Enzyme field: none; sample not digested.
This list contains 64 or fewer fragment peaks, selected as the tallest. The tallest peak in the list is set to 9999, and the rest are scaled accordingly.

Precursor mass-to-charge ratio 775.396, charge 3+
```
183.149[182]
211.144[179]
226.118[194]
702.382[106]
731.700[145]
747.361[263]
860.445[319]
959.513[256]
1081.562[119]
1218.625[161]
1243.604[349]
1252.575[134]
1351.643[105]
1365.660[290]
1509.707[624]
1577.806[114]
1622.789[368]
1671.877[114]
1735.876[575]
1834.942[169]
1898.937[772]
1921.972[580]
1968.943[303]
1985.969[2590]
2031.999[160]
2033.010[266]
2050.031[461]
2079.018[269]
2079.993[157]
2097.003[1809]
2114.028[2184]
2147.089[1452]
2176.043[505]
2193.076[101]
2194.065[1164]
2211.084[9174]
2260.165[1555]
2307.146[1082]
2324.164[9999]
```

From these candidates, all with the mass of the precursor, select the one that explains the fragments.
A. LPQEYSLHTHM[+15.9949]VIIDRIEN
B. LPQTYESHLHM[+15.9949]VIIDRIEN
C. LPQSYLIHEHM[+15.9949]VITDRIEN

C, which is LPQSYLIHEHM[+15.9949]VITDRIEN.

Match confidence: confident
Matched peaks: 747.361 y6, 860.445 y7 +I, 959.513 y8 +V, 1243.604 y10 +HM[+15.9949], 1509.707 y12 +HE, 1622.789 y13 +I, 1735.876 y14 +L, 1898.937 y15 +Y, 1985.969 y16 +S, 2114.028 y17 +Q, 2211.084 y18 +P, 211.144 b2 +LP, 702.382 b6, 1081.562 b9 +IHE, 1218.625 b10 +H, 1365.660 b11 +M[+15.9949], 1577.806 b13 +VI, 1671.877 y14-CH4SO, 1834.942 y15-CH4SO, 1921.972 y16-CH4SO, 1968.943 y16-NH3, 2050.031 y17-CH4SO, 2097.003 y17-NH3, 2147.089 y18-CH4SO, 2193.076 y18-H2O, 2194.065 y18-NH3, 183.149 a2, 2324.164 precursor, 226.118 PQ internal